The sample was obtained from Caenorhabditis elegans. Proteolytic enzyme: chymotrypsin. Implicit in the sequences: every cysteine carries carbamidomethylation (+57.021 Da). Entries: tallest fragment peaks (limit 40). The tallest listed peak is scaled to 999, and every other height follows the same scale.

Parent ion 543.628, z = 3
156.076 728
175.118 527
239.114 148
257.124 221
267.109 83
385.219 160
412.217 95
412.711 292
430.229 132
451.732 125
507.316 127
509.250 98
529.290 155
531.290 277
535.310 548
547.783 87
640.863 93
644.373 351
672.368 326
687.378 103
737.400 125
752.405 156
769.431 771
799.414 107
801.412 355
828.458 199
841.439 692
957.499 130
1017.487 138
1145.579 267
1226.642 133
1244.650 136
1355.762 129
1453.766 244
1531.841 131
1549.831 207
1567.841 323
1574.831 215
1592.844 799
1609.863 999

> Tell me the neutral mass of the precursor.
1627.862 Da, i.e. (m/z − 1.00728) × 3.

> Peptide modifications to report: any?
No modifications to list.

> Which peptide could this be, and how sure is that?
IRQHHETDKVKTH (prob. 99%)

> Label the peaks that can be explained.
156.076 = y1+ +H; 257.124 = y2+ +T; 385.219 = y3+ +K; 828.458 = y7+; 957.499 = y8+ +E; 547.783 = y9++ +H; 535.310 = b4+; 672.368 = b5+ +H; 801.412 = b6+ +E; 451.732 = b7++ +T; 1017.487 = b8+ +D; 509.250 = b8++; 1145.579 = b9+ +K; 1244.650 = b10+ +V; 737.400 = b12++ +KT; 239.114 = y2-H2O+; 1226.642 = b10-H2O+; 507.316 = a4+; 644.373 = a5+

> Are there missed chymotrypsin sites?
Zero missed sites.

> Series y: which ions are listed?
y1, y2, y3, y7, y8 and y9.

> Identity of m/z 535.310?
Peak m/z 535.310 -> b4+: the first 4 residues (IRQH), charge 1+.

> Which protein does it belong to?
KH domain-containing protein akap-1 (akap-1, Q09285), residues 564 to 576.